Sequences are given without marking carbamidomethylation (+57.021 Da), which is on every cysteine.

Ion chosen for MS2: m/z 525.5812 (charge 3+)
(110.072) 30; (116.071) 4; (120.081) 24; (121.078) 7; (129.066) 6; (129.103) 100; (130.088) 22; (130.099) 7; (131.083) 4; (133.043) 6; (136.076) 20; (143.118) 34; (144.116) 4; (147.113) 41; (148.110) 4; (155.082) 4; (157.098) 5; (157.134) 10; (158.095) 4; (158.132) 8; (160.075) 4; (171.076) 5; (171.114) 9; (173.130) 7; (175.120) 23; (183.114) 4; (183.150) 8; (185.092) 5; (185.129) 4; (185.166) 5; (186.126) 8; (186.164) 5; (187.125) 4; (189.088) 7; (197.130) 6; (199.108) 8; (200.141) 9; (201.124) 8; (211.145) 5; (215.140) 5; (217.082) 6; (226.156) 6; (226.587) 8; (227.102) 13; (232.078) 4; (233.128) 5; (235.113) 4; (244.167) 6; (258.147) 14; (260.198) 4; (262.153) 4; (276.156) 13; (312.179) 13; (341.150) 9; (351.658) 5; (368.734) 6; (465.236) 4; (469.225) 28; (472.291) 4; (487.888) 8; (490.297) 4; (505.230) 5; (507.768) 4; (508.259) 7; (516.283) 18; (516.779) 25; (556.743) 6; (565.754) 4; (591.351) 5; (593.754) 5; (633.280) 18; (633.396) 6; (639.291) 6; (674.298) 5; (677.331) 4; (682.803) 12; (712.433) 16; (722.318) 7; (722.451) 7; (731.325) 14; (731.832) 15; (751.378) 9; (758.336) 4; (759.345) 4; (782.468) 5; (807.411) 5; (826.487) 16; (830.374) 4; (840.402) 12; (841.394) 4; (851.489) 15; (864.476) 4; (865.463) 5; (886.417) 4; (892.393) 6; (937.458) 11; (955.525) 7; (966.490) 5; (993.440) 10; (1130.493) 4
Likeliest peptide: LPSFHTCVGANDEK
Confidence in the match: 0.99
Modifications: only the fixed ones | Molecular formula: C67H103N19O23S | Precursor mass error: +1.4 ppm | Protein's organism: Arabidopsis thaliana | Neutral mass: 1573.722 Da | Residues the ladder does not order: C7-V8, G9-A10, N11-D12
Assigned peaks:
147.113 y1
276.156 y2
505.230 y4
633.280 y6
892.393 y8
993.440 y9
1130.493 y10
565.754 y10 2+
639.291 y11 2+
682.803 y12 2+
731.325 y13 2+
487.888 y13 3+
211.145 b2
129.103 y1-H2O
130.088 y1-NH3
258.147 y2-H2O
556.743 y10-H2O 2+
674.298 y12-NH3 2+
722.318 y13-H2O 2+
183.150 a2
469.225 int. PSFH
110.072 immonium H
120.081 immonium F
133.043 immonium C(cam)
731.832 y13 2+ isotope

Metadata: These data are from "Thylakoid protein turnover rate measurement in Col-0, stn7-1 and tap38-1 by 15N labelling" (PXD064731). Taxonomy: Arabidopsis thaliana. Recorded for this sample: strain: Col-0; genotype: wild type; treatment: 15N metabolic labelling. Digestion: trypsin. Instrument: Orbitrap Exploris 240, HCD.